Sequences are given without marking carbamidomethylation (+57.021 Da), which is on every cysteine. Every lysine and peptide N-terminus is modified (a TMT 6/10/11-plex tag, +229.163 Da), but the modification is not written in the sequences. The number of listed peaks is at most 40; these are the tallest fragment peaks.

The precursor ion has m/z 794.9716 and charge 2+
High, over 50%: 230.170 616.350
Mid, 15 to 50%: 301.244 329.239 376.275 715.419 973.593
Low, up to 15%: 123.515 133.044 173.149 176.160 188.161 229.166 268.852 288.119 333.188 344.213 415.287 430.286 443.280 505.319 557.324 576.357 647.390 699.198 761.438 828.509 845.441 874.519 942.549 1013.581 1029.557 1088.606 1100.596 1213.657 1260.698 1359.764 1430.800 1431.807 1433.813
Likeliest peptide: VTADVINAAEK (0.99)
Calculated monoisotopic mass: 1587.9238 Da
Precursor error: +3.1 ppm
Matched intensity: 82%
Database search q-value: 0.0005
Protein's organism: Homo sapiens
Precursor neutral mass: 1587.929 Da
Order not fixed by the main ion series: none
Peak identities:
230.170,intact tag
288.119,internal TAD
301.244,a1+
329.239,b1+
376.275,y1+
430.286,b2+
505.319,y2+
576.357,y3+
616.350,b4+
647.390,y4+
715.419,b5+
761.438,y5+
828.509,b6+
874.519,y6+
942.549,b7+
973.593,y7+
1013.581,b8+
1088.606,y8+
1213.657,b10+
1260.698,y10+

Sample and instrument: The sample was prepared from Homo sapiens. Sample conditions: material: lysate mix of HEK293, K-562, HepG2 cells and placenta; method: kinobeads pull-down, TMT labelled. Proteins were cut into peptides with trypsin.